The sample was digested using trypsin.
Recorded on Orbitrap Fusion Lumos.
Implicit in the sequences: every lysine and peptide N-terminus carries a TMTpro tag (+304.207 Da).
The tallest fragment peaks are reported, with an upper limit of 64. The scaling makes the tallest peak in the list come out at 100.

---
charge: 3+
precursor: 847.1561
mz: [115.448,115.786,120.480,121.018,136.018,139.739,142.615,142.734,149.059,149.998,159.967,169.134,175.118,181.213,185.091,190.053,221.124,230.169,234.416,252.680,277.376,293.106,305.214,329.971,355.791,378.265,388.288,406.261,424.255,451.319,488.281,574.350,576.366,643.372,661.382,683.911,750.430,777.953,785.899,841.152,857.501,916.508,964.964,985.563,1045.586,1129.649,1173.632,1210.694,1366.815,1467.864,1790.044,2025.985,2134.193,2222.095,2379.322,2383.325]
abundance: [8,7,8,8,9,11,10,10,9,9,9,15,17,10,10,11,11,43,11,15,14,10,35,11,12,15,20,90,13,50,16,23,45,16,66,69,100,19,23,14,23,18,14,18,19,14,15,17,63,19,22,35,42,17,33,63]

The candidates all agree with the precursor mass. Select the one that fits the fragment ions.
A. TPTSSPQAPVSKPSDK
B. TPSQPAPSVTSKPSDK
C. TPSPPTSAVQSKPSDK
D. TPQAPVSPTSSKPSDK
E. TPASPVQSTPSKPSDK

Select E (TPASPVQSTPSKPSDK).

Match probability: 99%
Assignments: 750.430 is y4, 406.261 is b1, 683.911 is y7^2, 661.382 is b4, 1366.815 is y7, 451.319 is y1, 2134.193 is y15, 305.214 is whole tag, 574.350 is b3, 857.501 is b6, 1467.864 is y8, 777.953 is y9^2, 916.508 is int PSKPSD, 985.563 is b7, 643.372 is b4-H2O, 1173.632 is b9, 378.265 is a1, 841.152 is precursor-H2O^3, 185.091 is int SP